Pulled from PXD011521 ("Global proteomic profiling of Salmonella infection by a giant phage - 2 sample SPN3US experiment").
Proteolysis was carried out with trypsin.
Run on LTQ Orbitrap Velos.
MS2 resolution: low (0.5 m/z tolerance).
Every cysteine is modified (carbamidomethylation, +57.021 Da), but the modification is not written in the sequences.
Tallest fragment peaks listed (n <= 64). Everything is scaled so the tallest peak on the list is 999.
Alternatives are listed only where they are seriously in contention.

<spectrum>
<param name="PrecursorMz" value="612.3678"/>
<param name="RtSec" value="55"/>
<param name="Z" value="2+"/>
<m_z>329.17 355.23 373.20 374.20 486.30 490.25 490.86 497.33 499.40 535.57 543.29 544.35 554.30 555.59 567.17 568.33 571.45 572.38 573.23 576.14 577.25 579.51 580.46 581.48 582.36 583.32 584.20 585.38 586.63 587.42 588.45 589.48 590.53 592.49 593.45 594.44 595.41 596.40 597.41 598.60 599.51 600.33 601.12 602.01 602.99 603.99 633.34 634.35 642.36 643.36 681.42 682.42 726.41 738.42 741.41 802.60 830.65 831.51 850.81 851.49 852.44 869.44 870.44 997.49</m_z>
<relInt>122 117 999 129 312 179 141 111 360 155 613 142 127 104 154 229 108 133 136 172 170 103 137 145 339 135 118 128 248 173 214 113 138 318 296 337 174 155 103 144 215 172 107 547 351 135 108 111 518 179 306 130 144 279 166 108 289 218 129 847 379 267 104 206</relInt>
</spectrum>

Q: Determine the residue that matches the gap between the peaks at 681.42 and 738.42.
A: The match is glycine (G): gap 57.00, residue mass 57.02.

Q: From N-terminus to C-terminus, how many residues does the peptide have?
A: A total of 11 residues.

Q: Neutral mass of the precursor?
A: It is 1222.721 Da, since (m/z − 1.00728) × 2 gives that value.

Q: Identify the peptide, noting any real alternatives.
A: ILQQVVGLPEK
Estimated probability: 0.99

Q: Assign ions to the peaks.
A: b3 (355.23); y3 (373.20); y3 M+1 (374.20); y4 (486.30); y9++ (499.40); y5 (543.29); y5 M+1 (544.35); b5 (582.36); b5 M+1 (583.32); y6 (642.36); y6 M+1 (643.36); b6 (681.42); b6 M+1 (682.42); b7 (738.42); y7 (741.41); b8 (851.49); b8 M+1 (852.44); y8 (869.44); y8 M+1 (870.44); y9 (997.49)

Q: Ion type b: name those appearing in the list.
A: b3, b5, b6, b7 and b8.

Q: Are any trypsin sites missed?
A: Zero.

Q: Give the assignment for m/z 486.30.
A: m/z 486.30 is identified as y4, representing the last 4 residues (LPEK), charge 1+.

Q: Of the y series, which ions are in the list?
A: y3, y4, y5, y6, y7, y8 and y9.